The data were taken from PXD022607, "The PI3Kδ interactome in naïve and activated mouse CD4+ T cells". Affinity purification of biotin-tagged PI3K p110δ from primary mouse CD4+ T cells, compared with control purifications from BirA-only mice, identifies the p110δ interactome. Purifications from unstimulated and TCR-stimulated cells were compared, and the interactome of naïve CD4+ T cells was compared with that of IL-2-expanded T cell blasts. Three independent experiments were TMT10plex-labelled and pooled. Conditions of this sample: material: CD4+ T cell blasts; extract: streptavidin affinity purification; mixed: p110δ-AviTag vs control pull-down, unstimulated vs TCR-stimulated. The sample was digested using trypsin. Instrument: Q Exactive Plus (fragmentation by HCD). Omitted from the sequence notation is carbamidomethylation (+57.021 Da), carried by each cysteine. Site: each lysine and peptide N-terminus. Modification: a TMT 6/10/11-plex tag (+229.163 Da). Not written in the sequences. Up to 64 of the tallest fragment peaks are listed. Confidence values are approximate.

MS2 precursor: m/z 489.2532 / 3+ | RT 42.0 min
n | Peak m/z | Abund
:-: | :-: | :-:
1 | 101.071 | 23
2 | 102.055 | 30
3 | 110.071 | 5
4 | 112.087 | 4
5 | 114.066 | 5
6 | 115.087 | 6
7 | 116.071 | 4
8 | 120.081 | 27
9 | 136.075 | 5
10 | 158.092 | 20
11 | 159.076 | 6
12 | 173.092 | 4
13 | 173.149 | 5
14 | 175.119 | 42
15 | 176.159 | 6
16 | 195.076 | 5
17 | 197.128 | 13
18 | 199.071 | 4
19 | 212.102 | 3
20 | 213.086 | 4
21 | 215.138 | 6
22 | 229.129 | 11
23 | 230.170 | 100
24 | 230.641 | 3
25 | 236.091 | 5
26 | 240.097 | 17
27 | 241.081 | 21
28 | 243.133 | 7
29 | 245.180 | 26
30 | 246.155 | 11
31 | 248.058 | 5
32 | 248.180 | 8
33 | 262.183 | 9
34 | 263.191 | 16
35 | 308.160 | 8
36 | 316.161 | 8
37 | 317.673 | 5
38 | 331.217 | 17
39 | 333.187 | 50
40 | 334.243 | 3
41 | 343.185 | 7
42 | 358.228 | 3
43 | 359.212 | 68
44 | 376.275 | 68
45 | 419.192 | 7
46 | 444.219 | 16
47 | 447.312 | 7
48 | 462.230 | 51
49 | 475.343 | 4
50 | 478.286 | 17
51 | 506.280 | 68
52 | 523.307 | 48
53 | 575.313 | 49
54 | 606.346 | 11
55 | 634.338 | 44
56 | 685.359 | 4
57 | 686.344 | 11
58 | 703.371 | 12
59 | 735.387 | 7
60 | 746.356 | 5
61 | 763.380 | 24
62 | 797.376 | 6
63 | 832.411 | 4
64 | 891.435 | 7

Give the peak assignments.
175.119: y1
246.155: y2
333.187: y3
462.230: y4
575.313: y5
703.371: y6
832.411: y7
359.212: b1
506.280: b2
634.338: b3
763.380: b4
891.435: b5
158.092: y1-NH3
229.129: y2-NH3
316.161: y3-NH3
444.219: y4-H2O
685.359: y6-H2O
686.344: y6-NH3
343.185: y6-H2O 2+
746.356: b4-NH3
331.217: a1
478.286: a2
606.346: a3
735.387: a4
159.076: int SA
215.138: int LE-CO
243.133: int LE
101.071: Imm-Q
102.055: Imm-E
112.087: Imm-R-NH3
120.081: Imm-F
230.170: whole tag

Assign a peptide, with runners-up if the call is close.
- EFQEQLESAR, probability 0.99

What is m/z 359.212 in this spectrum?
Ion: b1. m/z: 359.212. Corresponds to the first residue (E), charge 1+.

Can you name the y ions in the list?
y1, y2, y3, y4, y5, y6 and y7.